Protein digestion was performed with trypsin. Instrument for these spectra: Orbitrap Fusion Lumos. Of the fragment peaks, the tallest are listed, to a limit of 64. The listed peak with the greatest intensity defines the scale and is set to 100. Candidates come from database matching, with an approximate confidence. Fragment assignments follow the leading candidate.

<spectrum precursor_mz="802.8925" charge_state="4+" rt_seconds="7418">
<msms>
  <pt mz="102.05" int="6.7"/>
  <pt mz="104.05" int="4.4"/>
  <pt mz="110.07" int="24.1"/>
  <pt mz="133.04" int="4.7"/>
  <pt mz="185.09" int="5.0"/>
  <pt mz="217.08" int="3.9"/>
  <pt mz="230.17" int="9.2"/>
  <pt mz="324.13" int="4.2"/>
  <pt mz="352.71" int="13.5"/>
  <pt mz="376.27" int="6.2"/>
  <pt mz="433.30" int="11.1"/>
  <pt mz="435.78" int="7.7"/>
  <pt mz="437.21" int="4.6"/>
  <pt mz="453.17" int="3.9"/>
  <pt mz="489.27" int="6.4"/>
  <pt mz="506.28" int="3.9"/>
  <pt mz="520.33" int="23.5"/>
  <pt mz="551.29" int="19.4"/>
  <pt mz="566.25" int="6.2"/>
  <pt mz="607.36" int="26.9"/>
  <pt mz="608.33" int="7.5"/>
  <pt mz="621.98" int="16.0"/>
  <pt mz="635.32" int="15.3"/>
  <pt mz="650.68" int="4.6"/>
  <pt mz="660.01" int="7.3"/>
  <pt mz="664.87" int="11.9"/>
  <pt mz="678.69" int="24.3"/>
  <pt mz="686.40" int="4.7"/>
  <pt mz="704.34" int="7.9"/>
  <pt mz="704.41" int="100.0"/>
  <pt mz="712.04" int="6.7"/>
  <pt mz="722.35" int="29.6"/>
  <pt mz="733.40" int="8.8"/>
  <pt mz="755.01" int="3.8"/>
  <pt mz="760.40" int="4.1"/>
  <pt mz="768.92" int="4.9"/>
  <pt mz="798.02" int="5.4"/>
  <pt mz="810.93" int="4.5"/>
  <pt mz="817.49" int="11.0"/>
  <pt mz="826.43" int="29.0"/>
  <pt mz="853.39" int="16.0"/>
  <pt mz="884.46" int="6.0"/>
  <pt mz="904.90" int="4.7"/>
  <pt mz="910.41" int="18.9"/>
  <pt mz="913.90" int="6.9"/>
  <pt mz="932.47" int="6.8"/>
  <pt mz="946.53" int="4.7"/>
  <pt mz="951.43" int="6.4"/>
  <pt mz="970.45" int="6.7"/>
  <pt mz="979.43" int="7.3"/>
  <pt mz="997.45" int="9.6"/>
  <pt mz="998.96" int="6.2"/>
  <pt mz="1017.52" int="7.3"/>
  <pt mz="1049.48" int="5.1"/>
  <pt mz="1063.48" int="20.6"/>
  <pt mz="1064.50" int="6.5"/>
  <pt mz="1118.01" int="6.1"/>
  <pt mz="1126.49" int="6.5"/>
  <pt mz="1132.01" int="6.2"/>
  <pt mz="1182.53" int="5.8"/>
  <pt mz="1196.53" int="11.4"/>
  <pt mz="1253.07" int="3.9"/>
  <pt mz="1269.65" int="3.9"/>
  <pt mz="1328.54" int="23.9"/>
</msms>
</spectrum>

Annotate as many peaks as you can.
y1 376.27
y2 433.30
y3 520.33
y4 607.36
y5 704.41
y5++ 352.71
y6 817.49
y7 946.53
y10 1269.65
y12++ 760.40
y13++ 810.93
y14++ 884.46
b2 506.28
b3 635.32
b4 722.35
b5 853.39
b6 910.41
b7 997.45
b8 1126.49
b10 1328.54
b14++ 913.90
b15++ 970.45
b16++ 998.96
b17++ 1063.48
b18++ 1132.01
b18+++ 755.01
b19++ 1196.53
b19+++ 798.02
b20++ 1253.07
y5-H2O 686.40
b4-H2O 704.34
b7-H2O 979.43
b14-H2O++ 904.90
int. PS 185.09
int. ES 217.08
int. GEH 324.13
int. HLGE 437.21
int. GEHE 453.17
imm. E 102.05
imm. M 104.05
imm. H 110.07
intact tag 230.17

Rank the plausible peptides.
(+229.16)-EFESMGSESDIFTHLGEHELPSSGK(+229.16)
Probability correct: 99%
Lower-ranked matches: none

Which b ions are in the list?
b2, b3, b4, b5, b6, b7, b8, b10, b14, b15, b16, b17, b18, b19 and b20.

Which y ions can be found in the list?
y1, y2, y3, y4, y5, y6, y7, y10, y12, y13 and y14.

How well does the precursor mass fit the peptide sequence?
Compared with the calculated m/z (802.8932), the error amounts to -0.8 ppm.

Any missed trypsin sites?
Count: 0.